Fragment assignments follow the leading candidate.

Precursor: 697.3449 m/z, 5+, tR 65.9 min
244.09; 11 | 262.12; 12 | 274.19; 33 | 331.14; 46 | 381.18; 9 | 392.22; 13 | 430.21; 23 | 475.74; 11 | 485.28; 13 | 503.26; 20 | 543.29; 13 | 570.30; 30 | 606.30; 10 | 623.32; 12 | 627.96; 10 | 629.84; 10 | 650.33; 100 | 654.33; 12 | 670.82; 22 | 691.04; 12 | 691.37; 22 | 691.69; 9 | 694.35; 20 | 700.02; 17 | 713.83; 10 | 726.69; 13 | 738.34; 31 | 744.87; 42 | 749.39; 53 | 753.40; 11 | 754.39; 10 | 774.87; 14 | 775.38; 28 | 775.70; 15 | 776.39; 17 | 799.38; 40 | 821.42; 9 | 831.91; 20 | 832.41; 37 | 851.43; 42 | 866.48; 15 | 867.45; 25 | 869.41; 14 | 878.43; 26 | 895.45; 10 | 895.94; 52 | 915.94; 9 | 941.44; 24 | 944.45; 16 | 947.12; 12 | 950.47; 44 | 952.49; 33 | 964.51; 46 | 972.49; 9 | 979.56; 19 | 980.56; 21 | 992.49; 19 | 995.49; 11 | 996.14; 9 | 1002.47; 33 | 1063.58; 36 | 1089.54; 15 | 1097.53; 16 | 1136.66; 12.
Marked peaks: b16³⁺ at 627.96; y11²⁺ at 629.84; y12²⁺ at 694.35; b12²⁺ at 713.83; y13²⁺ at 744.87; y16²⁺ at 915.94; b16²⁺ at 941.44; y17²⁺ at 972.49
Match: KGEREEM(+15.99)QDAHVILNDITEECRPPSSLITR
How sure: 60%
Measured neutral mass: 3481.688 Da

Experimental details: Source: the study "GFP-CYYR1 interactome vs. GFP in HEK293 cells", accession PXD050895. Sample source (organism): Homo sapiens. Experimental condition: strain: HEK293; material: cell lysate; extract: GFP-Trap affinity pull-down. The peptides result from digestion with trypsin. The instrument in this experiment was Q Exactive HF-X; ions were fragmented by HCD.